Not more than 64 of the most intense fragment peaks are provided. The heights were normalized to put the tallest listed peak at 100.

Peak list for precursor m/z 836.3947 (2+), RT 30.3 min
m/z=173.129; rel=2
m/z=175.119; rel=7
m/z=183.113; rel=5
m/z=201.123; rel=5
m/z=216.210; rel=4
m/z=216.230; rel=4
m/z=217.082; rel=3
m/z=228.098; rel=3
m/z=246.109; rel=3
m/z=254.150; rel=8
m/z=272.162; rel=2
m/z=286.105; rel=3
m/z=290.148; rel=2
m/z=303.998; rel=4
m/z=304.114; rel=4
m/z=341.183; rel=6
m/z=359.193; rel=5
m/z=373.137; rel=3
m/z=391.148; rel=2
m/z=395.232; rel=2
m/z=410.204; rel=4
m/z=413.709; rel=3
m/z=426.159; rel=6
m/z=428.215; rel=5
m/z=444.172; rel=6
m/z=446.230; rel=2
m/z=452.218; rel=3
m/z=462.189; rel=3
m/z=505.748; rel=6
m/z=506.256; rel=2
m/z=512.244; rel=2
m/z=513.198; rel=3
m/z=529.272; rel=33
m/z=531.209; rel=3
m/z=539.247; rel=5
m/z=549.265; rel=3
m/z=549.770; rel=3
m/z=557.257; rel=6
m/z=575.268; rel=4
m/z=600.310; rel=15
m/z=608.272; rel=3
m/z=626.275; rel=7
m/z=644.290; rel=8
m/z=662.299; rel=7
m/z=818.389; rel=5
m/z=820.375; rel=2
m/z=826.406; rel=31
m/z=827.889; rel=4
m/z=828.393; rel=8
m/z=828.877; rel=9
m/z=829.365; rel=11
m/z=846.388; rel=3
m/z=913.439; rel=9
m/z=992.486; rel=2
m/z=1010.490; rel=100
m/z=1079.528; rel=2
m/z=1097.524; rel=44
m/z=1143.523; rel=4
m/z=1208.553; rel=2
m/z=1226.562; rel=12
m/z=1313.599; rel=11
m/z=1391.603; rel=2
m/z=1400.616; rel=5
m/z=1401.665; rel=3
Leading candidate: LSASSESPSPEAPAADR
Probability: 0.99
PTMs: none
Elemental formula: C68H110N20O29
Theoretical neutral mass: 1670.7748 Da
Precursor error: +0.1 ppm
Intensity explained: 80%
Bonds covered: 12 of 16
Neutral mass: 1670.775 Da
Annotated peaks: {"175.119": "y1", "290.148": "y2", "529.272": "y5", "600.310": "y6", "826.406": "y8", "413.709": "y8(2+)", "913.439": "y9", "1010.490": "y10", "505.748": "y10(2+)", "1097.524": "y11", "549.265": "y11(2+)", "1226.562": "y12", "1313.599": "y13", "1400.616": "y14", "201.123": "b2", "272.162": "b3", "359.193": "b4", "446.230": "b5", "575.268": "b6", "662.299": "b7", "846.388": "b9", "1143.523": "b12", "512.244": "y5-17", "992.486": "y10-18", "1079.528": "y11-18", "1208.553": "y12-18", "183.113": "b2-18", "254.150": "b3-18", "341.183": "b4-18", "428.215": "b5-18", "557.257": "b6-18", "644.290": "b7-18", "173.129": "a2", "818.389": "a9", "827.889": "precursor-17(2+)", "217.082": "int. SE", "228.098": "int. SAS-18", "246.109": "int. SAS", "286.105": "int. SSE-18", "304.114": "int. SSE", "391.148": "int. SSES", "549.770": "y11(2+) isotope"}

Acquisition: Material from Bos taurus was analysed. Peptides were produced with trypsin as the protease. Run on Q Exactive, fragmented with HCD.